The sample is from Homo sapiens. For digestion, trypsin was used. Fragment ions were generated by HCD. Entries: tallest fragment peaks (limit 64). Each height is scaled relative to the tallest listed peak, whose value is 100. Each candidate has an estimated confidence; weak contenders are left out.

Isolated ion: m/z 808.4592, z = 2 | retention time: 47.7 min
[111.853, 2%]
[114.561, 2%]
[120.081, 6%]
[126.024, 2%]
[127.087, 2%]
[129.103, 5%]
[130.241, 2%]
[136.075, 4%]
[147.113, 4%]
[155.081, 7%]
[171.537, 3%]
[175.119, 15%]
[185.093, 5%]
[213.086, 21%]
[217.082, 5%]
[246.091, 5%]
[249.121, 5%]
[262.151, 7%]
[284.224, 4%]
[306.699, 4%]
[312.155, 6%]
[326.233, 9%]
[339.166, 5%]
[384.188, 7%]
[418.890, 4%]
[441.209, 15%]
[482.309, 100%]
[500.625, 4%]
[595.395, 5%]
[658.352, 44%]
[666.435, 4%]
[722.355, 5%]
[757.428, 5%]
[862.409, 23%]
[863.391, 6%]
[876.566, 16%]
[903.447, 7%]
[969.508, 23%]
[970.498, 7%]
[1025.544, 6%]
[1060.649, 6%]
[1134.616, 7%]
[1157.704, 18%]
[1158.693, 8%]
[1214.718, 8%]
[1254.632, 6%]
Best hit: SGVGTGPPSPIALPPLR (99%)
Molecular formula: C73H122N20O21
Calculated mass: 1614.9093 Da
Matched intensity: 48%
Species: Homo sapiens
Observed mass: 1614.904 Da
Stretches of unproven order: S1-T5, P8-S9, P10-I11, P14-L16
Explained peaks:
[111.853, 2%] unassigned
[114.561, 2%] unassigned
[120.081, 6%] unassigned
[126.024, 2%] unassigned
[127.087, 2%] int. GP-CO
[129.103, 5%] unassigned
[130.241, 2%] unassigned
[136.075, 4%] unassigned
[147.113, 4%] unassigned
[155.081, 7%] int. GP
[171.537, 3%] unassigned
[175.119, 15%] y1
[185.093, 5%] int. PS
[213.086, 21%] unassigned
[217.082, 5%] unassigned
[246.091, 5%] unassigned
[249.121, 5%] unassigned
[262.151, 7%] unassigned
[284.224, 4%] unassigned
[306.699, 4%] unassigned
[312.155, 6%] unassigned
[326.233, 9%] unassigned
[339.166, 5%] int. GPPS
[384.188, 7%] b5-H2O
[418.890, 4%] unassigned
[441.209, 15%] b6-H2O
[482.309, 100%] y4
[500.625, 4%] unassigned
[595.395, 5%] y5
[658.352, 44%] unassigned
[666.435, 4%] y6
[722.355, 5%] b9-H2O
[757.428, 5%] unassigned
[862.409, 23%] unassigned
[863.391, 6%] unassigned
[876.566, 16%] y8
[903.447, 7%] unassigned
[969.508, 23%] unassigned
[970.498, 7%] unassigned
[1025.544, 6%] unassigned
[1060.649, 6%] y10
[1134.616, 7%] b13
[1157.704, 18%] y11
[1158.693, 8%] unassigned
[1214.718, 8%] y12
[1254.632, 6%] unassigned